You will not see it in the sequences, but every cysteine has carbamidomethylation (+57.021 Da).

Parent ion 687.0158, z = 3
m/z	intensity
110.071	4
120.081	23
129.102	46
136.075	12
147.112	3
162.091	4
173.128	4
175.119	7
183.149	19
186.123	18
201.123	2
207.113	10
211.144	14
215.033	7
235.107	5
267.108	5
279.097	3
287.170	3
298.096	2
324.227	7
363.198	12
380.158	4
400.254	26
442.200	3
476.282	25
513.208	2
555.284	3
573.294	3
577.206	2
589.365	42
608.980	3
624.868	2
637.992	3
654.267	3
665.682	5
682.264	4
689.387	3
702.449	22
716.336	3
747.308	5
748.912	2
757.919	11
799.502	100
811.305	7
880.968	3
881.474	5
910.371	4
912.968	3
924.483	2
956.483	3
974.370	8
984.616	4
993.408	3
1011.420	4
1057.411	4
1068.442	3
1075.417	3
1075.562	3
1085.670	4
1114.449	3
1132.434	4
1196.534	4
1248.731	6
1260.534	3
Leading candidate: FSYM[+15.9949]HEYTGKPLLLSTR, probability 0.99
Mods: oxidation on M4
Molecular formula: C94H143N23O27S
Calculated monoisotopic mass: 2058.0244 Da
Error: +0.5 ppm
Bond coverage: 14 of 16
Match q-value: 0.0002
Stretches of unproven order: Y3-M4, S15-T16
Ions assigned:
110.071	4	imm. H
120.081	23	imm. F
129.102	46	n/a
136.075	12	imm. Y
147.112	3	n/a
162.091	4	n/a
173.128	4	LS-CO internal
175.119	7	y1
183.149	19	PL-CO internal
186.123	18	GK internal
201.123	2	LS internal
207.113	10	a2
211.144	14	PL internal
215.033	7	n/a
235.107	5	b2
267.108	5	HE internal
279.097	3	n/a
287.170	3	TGK internal
298.096	2	n/a
324.227	7	PLL internal
363.198	12	y3
380.158	4	b3-H2O
400.254	26	y7^2+
442.200	3	n/a
476.282	25	y4
513.208	2	n/a
555.284	3	n/a
573.294	3	n/a
577.206	2	YM[+15.9949]HE internal
589.365	42	y5
608.980	3	y15^3+
624.868	2	y11^2+
637.992	3	y16^3+
654.267	3	a5
665.682	5	precursor-CH4SO^3+
682.264	4	b5
689.387	3	y12^2+
702.449	22	y6
716.336	3	n/a
747.308	5	b6-CH4SO
748.912	2	y13-H2O^2+
757.919	11	y13^2+
799.502	100	y7
811.305	7	b6
880.968	3	y15-CH4SO^2+
881.474	5	y15-CH4SO^2+ isotope
910.371	4	b7-CH4SO
912.968	3	y15^2+
924.483	2	y16-CH4SO^2+
956.483	3	y16^2+
974.370	8	b7
984.616	4	y9
993.408	3	n/a
1011.420	4	b8-CH4SO
1057.411	4	b8-H2O
1068.442	3	b9-CH4SO
1075.417	3	b8
1075.562	3	n/a
1085.670	4	y10
1114.449	3	n/a
1132.434	4	b9
1196.534	4	b10-CH4SO
1248.731	6	y11
1260.534	3	b10

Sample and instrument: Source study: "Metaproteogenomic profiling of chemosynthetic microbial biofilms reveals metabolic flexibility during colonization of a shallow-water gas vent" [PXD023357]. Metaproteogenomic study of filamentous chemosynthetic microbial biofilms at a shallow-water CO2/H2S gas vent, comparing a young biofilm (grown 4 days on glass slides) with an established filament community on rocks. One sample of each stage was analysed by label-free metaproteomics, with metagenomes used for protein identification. Conditions of this sample: organism: microbial mat metagenome (Epsilon- and Gammaproteobacteria); material: filamentous microbial biofilm; setting: shallow-water marine gas vent, about 3 m depth; extract: total protein, Laemmli buffer and urea, in-gel trypsin digest; method: label-free nanoLC-MS/MS, C18, Q Exactive HF, data-dependent acquisition. Protein digestion was performed with trypsin.